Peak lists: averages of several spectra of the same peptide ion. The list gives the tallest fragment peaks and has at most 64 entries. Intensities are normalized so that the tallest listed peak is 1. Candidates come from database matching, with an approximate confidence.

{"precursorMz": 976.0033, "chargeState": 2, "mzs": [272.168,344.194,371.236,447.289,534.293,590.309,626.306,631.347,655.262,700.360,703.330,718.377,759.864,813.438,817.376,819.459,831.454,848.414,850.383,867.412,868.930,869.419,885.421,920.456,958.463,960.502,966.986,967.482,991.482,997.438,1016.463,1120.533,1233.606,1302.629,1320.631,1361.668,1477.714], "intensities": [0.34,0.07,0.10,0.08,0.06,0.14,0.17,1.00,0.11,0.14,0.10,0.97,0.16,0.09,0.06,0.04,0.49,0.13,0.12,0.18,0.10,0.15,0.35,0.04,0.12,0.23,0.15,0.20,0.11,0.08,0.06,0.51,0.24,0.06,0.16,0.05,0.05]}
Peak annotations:
* 272.17 = y2
* 344.19 = b3-H2O
* 371.24 = y3
* 534.29 = y4
* 590.31 = b5
* 631.35 = y5
* 700.36 = b6-H2O
* 718.38 = b6
* 813.44 = b7-H2O
* 831.45 = b7
* 868.93 = y14++
* 869.42 = y14++ isotope
* 960.50 = y8
* 966.99 = p-H2O++
* 967.48 = p-NH3++
* 991.48 = b8
* 1120.53 = b9
* 1233.61 = b10
* 1302.63 = b11-H2O
* 1320.63 = b11
* 1361.67 = y11
Candidate: LTFLDQLC[Carbamidomethyl]ELSPYVPR
Confidence in the match: secure, 99%
Other candidates: none
Calculated monoisotopic mass: 1949.9921 Da | Bonds covered: 11 of 15 | Order taken from the database: L1-T2, F3-D5, P15-R16

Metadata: Material from Zea mays was analysed. Acquired with CID fragmentation.